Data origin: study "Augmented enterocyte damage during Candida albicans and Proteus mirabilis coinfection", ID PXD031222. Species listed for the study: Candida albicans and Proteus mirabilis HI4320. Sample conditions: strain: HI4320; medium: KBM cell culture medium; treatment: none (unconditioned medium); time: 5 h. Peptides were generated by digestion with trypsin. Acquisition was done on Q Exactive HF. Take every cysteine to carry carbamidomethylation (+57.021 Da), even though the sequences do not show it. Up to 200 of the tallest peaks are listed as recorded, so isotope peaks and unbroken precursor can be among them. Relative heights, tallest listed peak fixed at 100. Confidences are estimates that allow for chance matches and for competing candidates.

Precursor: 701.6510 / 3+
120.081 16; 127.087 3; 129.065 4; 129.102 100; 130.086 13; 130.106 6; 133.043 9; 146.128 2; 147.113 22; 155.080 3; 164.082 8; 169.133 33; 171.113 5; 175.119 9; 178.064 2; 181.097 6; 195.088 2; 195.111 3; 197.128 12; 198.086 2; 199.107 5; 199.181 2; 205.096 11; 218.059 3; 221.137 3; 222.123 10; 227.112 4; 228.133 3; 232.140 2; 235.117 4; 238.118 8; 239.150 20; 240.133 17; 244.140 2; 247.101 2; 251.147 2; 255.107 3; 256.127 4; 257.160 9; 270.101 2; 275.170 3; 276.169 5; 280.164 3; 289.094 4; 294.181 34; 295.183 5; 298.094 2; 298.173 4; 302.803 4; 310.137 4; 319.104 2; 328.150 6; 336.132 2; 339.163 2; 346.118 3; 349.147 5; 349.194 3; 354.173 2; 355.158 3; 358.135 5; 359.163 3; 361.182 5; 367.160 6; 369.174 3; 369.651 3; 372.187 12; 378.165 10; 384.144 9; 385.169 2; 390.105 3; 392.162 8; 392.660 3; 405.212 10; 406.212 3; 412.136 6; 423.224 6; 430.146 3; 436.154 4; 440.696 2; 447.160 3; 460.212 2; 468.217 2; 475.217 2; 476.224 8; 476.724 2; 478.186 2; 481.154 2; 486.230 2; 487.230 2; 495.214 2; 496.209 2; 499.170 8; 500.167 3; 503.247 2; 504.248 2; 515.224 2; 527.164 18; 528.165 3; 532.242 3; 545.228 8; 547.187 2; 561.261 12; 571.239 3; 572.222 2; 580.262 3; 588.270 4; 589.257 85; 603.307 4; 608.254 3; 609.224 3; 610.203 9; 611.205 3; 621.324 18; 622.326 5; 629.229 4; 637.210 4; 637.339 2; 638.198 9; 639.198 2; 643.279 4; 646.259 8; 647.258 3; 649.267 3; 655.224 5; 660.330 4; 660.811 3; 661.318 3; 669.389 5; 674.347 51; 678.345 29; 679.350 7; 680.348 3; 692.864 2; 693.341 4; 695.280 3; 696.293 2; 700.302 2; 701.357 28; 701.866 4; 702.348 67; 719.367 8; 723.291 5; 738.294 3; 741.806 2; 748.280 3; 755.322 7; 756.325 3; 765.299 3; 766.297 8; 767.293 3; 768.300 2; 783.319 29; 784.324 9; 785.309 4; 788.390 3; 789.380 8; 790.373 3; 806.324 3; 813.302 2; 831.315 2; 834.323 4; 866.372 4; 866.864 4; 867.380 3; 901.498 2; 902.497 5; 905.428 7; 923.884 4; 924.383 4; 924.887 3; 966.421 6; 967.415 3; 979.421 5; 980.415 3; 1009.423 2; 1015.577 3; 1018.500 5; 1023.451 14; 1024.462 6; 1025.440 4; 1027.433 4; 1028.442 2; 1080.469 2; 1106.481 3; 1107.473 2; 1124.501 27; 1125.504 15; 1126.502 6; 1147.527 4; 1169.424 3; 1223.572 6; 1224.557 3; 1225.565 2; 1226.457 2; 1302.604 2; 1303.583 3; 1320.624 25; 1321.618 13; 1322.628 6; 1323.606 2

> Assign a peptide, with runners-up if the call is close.
1. KQN[+0.9840]GGCHPVTGCQGPTEFK (very strong)

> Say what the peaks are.
b2-H2O²⁺ 120.081
y1-H2O 129.102
y1-NH3 130.086
y1-H2O iso1 130.106
immonium C(cam) 133.043
y1 147.113
int. GPT-H2O 238.118
b2-H2O 239.150
b2-NH3 240.133
int. GPT 256.127
b2 257.160
y2-H2O 276.169
int. PVT-H2O 280.164
y2 294.181
y2 iso1 295.183
int. PVT 298.173
int. PTE-H2O 310.137
int. TGC 319.104
int. PTE 328.150
int. GCQ 346.118
b3-H2O 354.173
b3-NH3 355.158
int. QN[+0.9840]GG 358.135
b3 372.187
int. TEF 378.165
int. GPTE 385.169
int. N[+0.9840]GGC 390.105
b7²⁺ 392.162
b7²⁺ iso1 392.660
y3-H2O 405.212
y3-H2O iso1 406.212
int. GGCH 412.136
y3 423.224
b5-H2O 468.217
int. PTEF 475.217
b5 486.230
int. PVTGC 515.224
y5-H2O 603.307
y5 621.324
y5 iso1 622.326
b6-NH3 629.229
b6 646.259
b6 iso1 647.258
b12²⁺ 649.267
y6-H2O 660.330
y12²⁺ 660.811
y6-NH3 661.318
y6 678.345
y6 iso1 679.350
y6 iso2 680.348
b14²⁺ 741.806
a7 755.322
a7 iso1 756.325
b7-H2O 765.299
b7-NH3 766.297
b7 783.319
b7 iso1 784.324
y7-H2O 788.390
y7-NH3 789.380
y16²⁺ 866.372
y17²⁺ 923.884
y17²⁺ iso1 924.383
y17²⁺ iso2 924.887
y8 966.421
y18-NH3²⁺ 979.421
y9 1023.451
y9 iso1 1024.462
y10-H2O 1106.481
y10 1124.501
y10 iso1 1125.504
y10 iso2 1126.502
y11 1223.572
y12-H2O 1302.604
y12-NH3 1303.583
y12 1320.624
y12 iso1 1321.618
y12 iso2 1322.628

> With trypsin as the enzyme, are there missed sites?
The count is 1, after K1.

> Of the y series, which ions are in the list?
y1, y2, y3, y5, y6, y8, y9, y10, y11, y12, y16 and y17.